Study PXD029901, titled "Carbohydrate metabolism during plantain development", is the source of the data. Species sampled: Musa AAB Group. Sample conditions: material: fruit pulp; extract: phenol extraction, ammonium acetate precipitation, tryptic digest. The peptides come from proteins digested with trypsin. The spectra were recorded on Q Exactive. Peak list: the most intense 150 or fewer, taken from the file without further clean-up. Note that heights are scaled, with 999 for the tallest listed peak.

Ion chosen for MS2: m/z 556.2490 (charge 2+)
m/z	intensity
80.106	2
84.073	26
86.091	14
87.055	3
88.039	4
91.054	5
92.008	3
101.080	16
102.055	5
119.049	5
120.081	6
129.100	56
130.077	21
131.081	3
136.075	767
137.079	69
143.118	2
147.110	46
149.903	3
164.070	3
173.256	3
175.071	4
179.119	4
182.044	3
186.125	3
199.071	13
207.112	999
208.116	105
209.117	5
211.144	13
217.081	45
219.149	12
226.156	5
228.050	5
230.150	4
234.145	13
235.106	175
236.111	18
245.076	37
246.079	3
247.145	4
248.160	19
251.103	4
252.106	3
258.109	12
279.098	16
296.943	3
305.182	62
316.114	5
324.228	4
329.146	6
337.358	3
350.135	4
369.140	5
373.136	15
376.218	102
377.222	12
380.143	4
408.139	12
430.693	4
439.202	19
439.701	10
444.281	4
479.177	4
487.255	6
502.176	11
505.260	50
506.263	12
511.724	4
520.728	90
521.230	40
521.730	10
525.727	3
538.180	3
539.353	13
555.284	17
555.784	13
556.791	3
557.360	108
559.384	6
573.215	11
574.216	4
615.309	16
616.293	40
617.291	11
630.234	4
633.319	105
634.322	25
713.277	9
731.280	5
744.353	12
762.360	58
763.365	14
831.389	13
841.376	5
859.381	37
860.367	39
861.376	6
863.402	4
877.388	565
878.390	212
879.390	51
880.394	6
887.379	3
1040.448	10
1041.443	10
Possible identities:
1. AYN[+0.9840]EQEAGTK - 99%
Modifications: deamidation on N3; Elemental formula: C46H70N12O20; Theoretical neutral mass: 1110.4829 Da; Matched intensity: 88%; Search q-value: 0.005; Measured neutral mass: 1110.483 Da; Order not shown by the fragments: T9-K10
Labelled peaks:
mz,ion
248.160,y(2)
305.182,y(3)
376.218,y(4)
505.260,y(5)
633.319,y(6)
762.360,y(7)
877.388,y(8)
439.202,y(8) 2+
1040.448,y(9)
520.728,y(9) 2+
235.106,b(2)
350.135,b(3)
479.177,b(4)
230.150,y(2)-H2O
487.255,y(5)-H2O
615.309,y(6)-H2O
616.293,y(6)-NH3
744.353,y(7)-H2O
859.381,y(8)-H2O
860.367,y(8)-NH3
511.724,y(9)-H2O 2+
207.112,a(2)
217.081,internal N[+0.9840]E-CO
245.076,internal N[+0.9840]E
251.103,internal YN[+0.9840]-CO
258.109,internal EQ
279.098,internal YN[+0.9840]
329.146,internal QEA
373.136,internal N[+0.9840]EQ
408.139,internal YN[+0.9840]E
502.176,internal N[+0.9840]EQE
102.055,immonium E
136.075,immonium Y
137.079,immonium Y iso1
208.116,a(2) iso1
209.117,a(2) iso2
236.111,b(2) iso1
246.079,internal N[+0.9840]E iso1
377.222,y(4) iso1
439.701,y(8) 2+ iso1
506.263,y(5) iso1
521.230,y(9) 2+ iso1
521.730,y(9) 2+ iso2
617.291,y(6)-NH3 iso1
634.322,y(6) iso1
763.365,y(7) iso1
861.376,y(8)-NH3 iso1
878.390,y(8) iso1
879.390,y(8) iso2
880.394,y(8) iso3
1041.443,y(9) iso1